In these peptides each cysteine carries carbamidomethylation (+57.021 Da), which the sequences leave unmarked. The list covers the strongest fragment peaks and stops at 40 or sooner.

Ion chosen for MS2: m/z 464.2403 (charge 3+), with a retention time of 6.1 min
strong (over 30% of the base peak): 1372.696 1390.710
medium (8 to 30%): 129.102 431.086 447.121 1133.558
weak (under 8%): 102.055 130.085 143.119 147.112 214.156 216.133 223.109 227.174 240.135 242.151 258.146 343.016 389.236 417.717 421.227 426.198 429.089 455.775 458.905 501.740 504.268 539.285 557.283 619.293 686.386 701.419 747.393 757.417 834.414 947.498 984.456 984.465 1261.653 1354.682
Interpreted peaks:
m/z 147.112: y1
m/z 389.236: y3
m/z 504.268: y4
m/z 619.293: y5
m/z 747.393: y6
m/z 834.414: y7
m/z 417.717: y7 2+
m/z 947.498: y8
m/z 1133.558: y10
m/z 1261.653: y11
m/z 421.227: y11 3+
m/z 258.146: b2
m/z 557.283: b5
m/z 501.740: b9 2+
m/z 129.102: y1-H2O
m/z 130.085: y1-NH3
m/z 240.135: b2-H2O
m/z 426.198: b4-H2O
m/z 539.285: b5-H2O
m/z 984.465: b9-H2O
m/z 102.055: a1
First choice: EKGELSKDDLEK
Conf.: 99%
Formula: C58H99N15O24; Theoretical neutral mass: 1389.6987 Da; Explained intensity: 27%; Bond coverage: 9 of 11; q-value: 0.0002; Observed mass: 1389.699 Da

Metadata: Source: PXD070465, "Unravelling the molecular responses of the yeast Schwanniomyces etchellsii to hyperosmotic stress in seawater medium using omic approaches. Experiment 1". Recorded for this sample: organism: Schwanniomyces etchellsii; strain: CECT 11406; material: yeast cells. Proteins were subjected to digestion with trypsin. The mass spectrometer used for acquisition was TripleTOF 6600+.